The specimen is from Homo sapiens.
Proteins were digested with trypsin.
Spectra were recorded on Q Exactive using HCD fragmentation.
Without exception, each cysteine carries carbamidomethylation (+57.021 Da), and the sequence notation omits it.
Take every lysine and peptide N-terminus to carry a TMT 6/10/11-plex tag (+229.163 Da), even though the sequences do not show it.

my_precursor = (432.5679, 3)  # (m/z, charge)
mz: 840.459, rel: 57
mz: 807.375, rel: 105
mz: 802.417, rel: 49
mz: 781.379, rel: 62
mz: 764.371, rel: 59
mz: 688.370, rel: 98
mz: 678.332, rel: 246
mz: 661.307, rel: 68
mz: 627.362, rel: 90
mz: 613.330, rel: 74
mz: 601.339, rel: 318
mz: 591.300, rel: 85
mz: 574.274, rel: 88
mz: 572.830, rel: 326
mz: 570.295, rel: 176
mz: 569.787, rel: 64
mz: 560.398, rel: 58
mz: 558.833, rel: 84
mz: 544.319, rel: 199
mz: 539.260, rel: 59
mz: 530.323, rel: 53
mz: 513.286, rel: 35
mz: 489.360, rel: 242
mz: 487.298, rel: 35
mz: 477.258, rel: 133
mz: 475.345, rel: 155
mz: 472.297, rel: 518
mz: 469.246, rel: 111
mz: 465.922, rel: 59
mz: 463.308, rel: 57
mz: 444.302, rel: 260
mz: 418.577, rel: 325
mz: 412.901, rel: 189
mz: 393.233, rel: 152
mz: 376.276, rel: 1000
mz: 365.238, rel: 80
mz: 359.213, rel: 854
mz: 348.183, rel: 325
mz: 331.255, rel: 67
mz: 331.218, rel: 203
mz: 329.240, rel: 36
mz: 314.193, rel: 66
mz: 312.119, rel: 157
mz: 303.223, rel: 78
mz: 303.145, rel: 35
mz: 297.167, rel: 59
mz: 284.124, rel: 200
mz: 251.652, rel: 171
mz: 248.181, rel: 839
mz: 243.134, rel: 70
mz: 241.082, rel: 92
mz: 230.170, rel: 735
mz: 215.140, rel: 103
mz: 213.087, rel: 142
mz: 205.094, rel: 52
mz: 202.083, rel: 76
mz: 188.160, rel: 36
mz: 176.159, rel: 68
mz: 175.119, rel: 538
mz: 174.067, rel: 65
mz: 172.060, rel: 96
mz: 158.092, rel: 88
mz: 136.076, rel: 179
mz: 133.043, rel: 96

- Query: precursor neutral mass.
  Taking the proton mass 1.00728 off the m/z and then multiplying by 3 gives 1294.682 Da.

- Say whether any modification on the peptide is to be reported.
  None.

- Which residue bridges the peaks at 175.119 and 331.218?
  Gap: 156.099 | Match: arginine (R) | Residue mass: 156.101

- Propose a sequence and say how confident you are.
  ELESNYRR [near certain, 99%]

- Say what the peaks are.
  136.076 Y immonium, 158.092 y1-NH3, 175.119 y1, 230.170 intact tag, 314.193 y2-NH3, 331.218 y2, 348.183 y5++, 359.213 b1, 444.302 a2, 469.246 y7++, 472.297 b2, 477.258 y3-NH3, 591.300 y4-NH3, 601.339 b3, 678.332 y5-NH3, 688.370 b4, 802.417 b5, 807.375 y6-NH3

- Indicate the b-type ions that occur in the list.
  b1, b2, b3, b4 and b5.

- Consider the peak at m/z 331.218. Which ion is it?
  It is y2 at m/z 331.218: the last 2 residues (RR), charge 1+.

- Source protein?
  Protein OS-9 (OS9, Q13438), residues 642 to 649.